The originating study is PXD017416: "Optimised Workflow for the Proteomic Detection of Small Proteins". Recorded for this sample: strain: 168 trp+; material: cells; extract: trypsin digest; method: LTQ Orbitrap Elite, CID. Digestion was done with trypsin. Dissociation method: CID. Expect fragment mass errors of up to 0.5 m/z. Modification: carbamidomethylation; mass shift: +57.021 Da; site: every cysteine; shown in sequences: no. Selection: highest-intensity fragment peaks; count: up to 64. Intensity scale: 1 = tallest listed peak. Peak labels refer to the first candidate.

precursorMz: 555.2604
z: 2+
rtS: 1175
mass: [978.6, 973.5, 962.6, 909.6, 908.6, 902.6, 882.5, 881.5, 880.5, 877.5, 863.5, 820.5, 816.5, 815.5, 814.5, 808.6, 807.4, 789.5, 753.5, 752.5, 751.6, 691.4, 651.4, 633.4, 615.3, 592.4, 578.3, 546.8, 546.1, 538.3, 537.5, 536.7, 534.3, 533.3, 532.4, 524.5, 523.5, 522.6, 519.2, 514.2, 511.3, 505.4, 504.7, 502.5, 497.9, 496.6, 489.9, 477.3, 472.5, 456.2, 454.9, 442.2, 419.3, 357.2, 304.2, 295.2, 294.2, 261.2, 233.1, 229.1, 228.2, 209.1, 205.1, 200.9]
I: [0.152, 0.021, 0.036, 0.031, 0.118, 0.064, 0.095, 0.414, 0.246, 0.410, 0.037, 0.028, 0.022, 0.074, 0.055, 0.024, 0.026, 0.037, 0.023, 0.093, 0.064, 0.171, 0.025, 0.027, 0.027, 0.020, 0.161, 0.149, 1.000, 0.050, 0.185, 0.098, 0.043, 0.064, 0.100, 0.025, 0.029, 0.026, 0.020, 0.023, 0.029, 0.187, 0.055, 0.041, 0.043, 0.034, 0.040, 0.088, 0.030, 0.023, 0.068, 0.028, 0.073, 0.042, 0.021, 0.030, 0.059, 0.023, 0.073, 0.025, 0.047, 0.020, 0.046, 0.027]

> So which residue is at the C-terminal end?
K, lysine.

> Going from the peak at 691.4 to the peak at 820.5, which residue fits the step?
Spacing 129.1 -> glutamate (E), residue mass 129.0.

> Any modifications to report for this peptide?
No.

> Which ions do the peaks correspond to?
y2 +NK 261.2
y4 +SE 477.3
y5 +T 578.3
y6 +I 691.4
y7 +E 820.5
y8 +G 877.5
y9 +T 978.6
b2 +MT 233.1
b4 +GE 419.3
b5 +I 532.4
b6 +T 633.4
b5-H2O 514.2
b6-H2O 615.3
a2 205.1
prec-H2O 2+ 546.1

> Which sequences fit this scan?
MTGEITSENK - 99%

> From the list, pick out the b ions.
b2, b4, b5 and b6.

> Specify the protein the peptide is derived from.
Putative transition state regulator Abh (abh, P39758), residues 56 to 65.